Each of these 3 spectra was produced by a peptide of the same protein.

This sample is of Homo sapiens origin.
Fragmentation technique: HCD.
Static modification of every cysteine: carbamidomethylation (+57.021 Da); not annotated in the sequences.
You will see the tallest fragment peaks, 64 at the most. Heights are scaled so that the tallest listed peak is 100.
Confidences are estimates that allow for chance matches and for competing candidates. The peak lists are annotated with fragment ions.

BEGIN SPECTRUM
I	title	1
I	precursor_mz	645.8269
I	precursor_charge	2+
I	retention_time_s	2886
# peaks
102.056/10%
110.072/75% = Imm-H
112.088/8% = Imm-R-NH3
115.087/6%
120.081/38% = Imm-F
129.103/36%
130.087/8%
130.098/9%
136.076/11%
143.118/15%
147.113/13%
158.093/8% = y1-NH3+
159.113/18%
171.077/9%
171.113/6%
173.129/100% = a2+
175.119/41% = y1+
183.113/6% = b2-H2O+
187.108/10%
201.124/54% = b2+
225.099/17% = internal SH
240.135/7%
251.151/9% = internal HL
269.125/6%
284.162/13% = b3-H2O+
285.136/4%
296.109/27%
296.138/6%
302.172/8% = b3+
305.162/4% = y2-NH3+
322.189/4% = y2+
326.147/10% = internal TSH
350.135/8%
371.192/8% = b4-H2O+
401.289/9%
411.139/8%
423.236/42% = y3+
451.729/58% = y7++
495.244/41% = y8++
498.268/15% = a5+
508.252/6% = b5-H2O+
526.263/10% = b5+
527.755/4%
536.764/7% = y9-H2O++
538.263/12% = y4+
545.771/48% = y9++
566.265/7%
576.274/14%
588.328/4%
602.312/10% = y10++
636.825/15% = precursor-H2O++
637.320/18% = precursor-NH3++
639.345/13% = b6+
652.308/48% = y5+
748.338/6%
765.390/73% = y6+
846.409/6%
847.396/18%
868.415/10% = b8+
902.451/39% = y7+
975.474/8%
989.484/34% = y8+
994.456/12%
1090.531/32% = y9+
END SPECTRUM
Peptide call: SLTSHLNDTFR
How sure: 99%

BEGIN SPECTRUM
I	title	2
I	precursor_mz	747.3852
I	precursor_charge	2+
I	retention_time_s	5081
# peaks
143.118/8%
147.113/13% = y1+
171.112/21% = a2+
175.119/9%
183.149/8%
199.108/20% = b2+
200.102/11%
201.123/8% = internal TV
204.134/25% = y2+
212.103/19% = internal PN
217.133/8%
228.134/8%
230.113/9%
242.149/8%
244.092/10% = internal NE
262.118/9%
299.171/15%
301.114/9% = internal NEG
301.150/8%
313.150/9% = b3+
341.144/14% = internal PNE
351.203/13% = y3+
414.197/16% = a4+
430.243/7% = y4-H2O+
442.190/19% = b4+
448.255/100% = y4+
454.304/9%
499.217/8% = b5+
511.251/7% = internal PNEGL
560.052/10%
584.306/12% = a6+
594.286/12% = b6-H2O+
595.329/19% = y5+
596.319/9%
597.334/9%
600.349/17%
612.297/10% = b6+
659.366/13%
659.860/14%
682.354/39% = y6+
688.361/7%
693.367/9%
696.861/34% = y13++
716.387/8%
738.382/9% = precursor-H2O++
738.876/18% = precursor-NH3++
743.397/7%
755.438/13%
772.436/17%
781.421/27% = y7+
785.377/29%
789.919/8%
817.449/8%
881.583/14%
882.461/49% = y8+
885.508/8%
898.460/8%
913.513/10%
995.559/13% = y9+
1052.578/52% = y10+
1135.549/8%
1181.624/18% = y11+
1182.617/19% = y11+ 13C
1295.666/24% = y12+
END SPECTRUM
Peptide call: TPNEGLTVSFPFGK
How sure: 99%

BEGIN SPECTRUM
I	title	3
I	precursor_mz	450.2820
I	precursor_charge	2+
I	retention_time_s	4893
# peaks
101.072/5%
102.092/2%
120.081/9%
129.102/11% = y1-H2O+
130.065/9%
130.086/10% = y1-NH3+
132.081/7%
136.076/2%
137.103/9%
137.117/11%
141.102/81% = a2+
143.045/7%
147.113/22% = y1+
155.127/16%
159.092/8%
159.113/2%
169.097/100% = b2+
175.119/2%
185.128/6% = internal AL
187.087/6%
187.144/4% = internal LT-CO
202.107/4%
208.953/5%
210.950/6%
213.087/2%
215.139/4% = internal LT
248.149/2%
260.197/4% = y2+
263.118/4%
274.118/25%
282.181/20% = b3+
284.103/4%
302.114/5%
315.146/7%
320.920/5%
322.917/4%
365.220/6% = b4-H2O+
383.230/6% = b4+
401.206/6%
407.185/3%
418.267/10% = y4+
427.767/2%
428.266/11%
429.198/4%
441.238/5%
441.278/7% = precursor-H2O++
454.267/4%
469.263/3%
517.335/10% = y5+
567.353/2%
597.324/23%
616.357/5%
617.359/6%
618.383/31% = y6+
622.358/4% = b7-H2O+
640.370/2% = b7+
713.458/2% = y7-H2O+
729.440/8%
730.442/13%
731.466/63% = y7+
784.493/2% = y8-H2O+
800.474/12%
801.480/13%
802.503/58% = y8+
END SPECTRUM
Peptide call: PALTVGTIK
How sure: 99%

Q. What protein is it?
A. Protein RRP5 homolog (PDCD11, Q14690).